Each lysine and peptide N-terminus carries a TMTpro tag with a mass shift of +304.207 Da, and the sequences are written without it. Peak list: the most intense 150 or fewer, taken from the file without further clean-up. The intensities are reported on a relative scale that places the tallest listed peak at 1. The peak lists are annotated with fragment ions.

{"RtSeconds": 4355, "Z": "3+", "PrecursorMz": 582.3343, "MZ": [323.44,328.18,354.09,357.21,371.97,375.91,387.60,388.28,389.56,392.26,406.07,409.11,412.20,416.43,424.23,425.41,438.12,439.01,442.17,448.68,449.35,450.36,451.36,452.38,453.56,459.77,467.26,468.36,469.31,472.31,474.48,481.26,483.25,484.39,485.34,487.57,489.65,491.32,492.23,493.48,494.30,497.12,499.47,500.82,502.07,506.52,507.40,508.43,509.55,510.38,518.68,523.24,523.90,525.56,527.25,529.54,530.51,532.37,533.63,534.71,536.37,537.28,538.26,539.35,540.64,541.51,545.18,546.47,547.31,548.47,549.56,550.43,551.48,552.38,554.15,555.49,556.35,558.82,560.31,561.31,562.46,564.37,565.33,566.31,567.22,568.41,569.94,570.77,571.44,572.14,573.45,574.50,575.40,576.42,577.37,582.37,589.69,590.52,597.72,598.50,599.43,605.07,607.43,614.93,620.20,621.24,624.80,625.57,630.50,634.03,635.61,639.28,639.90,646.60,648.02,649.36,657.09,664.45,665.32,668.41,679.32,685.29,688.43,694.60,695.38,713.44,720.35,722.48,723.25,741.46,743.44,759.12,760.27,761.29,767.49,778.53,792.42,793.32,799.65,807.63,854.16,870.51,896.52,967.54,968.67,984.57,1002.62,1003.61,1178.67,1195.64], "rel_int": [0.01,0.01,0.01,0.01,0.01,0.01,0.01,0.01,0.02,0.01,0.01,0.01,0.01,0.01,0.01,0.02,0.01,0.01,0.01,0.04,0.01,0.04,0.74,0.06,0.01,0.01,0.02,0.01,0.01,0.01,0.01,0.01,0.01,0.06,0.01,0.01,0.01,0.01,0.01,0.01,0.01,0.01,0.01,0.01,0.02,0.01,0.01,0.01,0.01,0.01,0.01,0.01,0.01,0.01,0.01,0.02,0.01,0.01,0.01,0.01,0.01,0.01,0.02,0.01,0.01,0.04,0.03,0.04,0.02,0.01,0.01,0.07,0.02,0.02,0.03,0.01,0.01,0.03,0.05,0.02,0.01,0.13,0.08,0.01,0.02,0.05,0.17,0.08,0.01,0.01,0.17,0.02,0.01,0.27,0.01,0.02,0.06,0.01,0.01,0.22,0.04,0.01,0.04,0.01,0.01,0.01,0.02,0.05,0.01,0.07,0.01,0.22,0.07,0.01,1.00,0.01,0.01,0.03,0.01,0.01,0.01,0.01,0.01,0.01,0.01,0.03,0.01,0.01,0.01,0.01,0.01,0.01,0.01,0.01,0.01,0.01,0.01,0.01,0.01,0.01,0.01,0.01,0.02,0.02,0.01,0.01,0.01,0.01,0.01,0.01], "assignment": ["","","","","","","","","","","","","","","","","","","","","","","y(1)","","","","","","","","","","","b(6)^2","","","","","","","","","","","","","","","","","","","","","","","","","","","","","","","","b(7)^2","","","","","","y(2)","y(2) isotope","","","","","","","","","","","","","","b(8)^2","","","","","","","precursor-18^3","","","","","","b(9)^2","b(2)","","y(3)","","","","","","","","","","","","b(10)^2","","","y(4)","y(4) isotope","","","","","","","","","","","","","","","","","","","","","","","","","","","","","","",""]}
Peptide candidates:
* FFPAEANGGVK - almost certain, 99%
Molecular formula: C69[13C]14H127N15[15N]4O21
Calculated monoisotopic mass: 1743.9805 Da
Intensity explained: 52%
Bond coverage: 6 of 10
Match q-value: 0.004

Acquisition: Protease used: trypsin. MS2 spectra: CID, acquired on Orbitrap Fusion Lumos. Fragments were measured at unit resolution, so match them within 0.5 m/z.